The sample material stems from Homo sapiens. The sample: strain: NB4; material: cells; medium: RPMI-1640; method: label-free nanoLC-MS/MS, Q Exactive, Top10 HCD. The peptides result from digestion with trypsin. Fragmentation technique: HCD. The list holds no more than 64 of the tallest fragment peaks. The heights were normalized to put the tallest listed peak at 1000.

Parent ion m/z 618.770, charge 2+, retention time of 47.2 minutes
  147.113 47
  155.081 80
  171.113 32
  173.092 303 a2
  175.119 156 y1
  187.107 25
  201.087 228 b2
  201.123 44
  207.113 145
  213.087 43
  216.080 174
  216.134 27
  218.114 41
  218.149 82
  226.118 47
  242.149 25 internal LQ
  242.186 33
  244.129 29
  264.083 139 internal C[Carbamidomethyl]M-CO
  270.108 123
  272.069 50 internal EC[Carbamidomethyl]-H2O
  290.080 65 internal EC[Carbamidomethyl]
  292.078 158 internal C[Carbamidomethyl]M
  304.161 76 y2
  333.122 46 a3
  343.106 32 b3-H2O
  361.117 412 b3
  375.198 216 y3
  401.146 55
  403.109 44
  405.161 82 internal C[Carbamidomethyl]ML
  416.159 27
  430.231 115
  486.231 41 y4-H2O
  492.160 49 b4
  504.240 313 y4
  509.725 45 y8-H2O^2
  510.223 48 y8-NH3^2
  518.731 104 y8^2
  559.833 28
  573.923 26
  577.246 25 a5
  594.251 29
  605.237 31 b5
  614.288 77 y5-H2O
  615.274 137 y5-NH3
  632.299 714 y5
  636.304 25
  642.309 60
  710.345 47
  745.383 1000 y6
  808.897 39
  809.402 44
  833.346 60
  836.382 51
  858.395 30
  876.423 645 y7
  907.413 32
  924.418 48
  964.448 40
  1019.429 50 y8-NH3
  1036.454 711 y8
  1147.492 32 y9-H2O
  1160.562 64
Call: AEC[Carbamidomethyl]MLQQ[Deamidated]AER
Confidence: high
Alternatives: none
PTMs: carbamidomethylation on C3 and deamidation on Q7 | Calculated mass: 1235.5275 Da | Backbone bonds with an ion: 8 of 9 | Observed mass: 1235.525 Da